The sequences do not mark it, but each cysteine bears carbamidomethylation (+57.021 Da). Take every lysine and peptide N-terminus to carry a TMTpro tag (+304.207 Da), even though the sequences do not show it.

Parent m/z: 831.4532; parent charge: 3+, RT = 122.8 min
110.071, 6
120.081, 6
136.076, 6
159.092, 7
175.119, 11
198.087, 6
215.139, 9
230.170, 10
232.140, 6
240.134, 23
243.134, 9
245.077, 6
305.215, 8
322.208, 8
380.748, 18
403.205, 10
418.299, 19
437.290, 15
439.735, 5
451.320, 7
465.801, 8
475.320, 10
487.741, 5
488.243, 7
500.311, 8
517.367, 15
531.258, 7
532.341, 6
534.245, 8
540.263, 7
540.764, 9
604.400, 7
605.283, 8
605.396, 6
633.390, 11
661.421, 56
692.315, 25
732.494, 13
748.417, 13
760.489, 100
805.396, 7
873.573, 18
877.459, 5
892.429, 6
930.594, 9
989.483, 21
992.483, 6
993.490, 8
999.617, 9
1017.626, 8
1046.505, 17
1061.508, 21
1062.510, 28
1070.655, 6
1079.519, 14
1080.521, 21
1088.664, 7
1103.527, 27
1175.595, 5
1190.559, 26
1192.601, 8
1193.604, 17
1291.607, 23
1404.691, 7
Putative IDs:
1) LVSGVLGSALTSGGPSLSAMGNGR: 0.99
Monoisotopic mass: 2491.3389 Da
Share of listed intensity explained: 57%
Bonds covered: 22 of 23
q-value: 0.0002
From protein: Lysine-specific demethylase 3B (KDM3B, Q7LBC6)
Residues: 701-724
Precursor neutral mass: 2491.338 Da
Residues the ladder does not order: G21-N22
Peaks accounted for: 175.12 is y1, 232.14 is y2, 403.21 is y4, 534.25 is y5, 605.28 is y6, 692.32 is y7, 805.40 is y8, 892.43 is y9, 989.48 is y10, 1046.51 is y11, 1103.53 is y12, 1190.56 is y13, 1291.61 is y14, 1404.69 is y15, 418.30 is b1, 517.37 is b2, 604.40 is b3, 661.42 is b4, 760.49 is b5, 873.57 is b6, 930.59 is b7, 1017.63 is b8, 1088.66 is b9, 999.62 is b8-H2O, 1070.66 is b9-H2O, 732.49 is a5, 215.14 is int(LT), 305.22 is cleaved tag

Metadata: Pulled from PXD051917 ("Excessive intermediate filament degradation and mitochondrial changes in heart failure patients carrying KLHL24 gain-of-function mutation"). Derived from Homo sapiens. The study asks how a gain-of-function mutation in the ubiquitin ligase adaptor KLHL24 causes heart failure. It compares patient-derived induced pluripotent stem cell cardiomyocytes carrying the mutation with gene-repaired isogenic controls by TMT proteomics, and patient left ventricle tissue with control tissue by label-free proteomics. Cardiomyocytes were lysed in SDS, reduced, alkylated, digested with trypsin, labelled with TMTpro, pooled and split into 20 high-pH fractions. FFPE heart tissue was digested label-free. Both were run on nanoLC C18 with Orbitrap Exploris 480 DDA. Protein digestion was performed with trypsin. The instrument was Orbitrap Exploris 480, and the fragmentation method was HCD.